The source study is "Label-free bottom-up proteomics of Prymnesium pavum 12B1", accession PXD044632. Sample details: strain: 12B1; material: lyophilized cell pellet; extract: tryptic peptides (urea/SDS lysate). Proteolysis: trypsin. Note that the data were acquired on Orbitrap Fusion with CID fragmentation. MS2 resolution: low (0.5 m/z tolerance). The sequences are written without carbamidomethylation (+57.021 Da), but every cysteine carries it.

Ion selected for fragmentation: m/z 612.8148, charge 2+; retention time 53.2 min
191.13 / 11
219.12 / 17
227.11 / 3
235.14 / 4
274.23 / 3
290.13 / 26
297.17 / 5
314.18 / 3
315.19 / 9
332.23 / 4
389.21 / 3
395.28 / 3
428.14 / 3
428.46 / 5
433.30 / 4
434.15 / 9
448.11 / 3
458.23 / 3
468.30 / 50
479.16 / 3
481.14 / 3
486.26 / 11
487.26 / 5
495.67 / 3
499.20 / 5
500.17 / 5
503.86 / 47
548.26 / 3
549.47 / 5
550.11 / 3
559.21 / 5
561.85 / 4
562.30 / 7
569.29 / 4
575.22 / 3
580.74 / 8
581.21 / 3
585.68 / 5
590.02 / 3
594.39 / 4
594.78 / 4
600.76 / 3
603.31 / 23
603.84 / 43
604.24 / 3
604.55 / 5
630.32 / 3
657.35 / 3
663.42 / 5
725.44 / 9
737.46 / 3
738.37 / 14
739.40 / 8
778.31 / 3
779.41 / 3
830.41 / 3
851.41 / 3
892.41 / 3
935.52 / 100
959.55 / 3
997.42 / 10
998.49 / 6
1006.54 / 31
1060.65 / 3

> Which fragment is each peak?
434.15,y4
562.30,y5 +Q
725.44,y6 +Y
935.52,y8 +PI
468.30,y8++
1006.54,y9 +A
503.86,y9++
569.29,y10++ +M
219.12,b2 +SM
290.13,b3 +A
500.17,b5 +PI
663.42,b6 +Y
191.13,a2
603.84,parent-H2O++

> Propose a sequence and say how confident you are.
  SMAPIYQSTVK [firm, 99%]

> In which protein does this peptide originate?
Dynein intermediate chain (AB1Y20_011866, A0AB34IHQ3), residues 382 to 392.

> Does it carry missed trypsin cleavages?
No missed sites.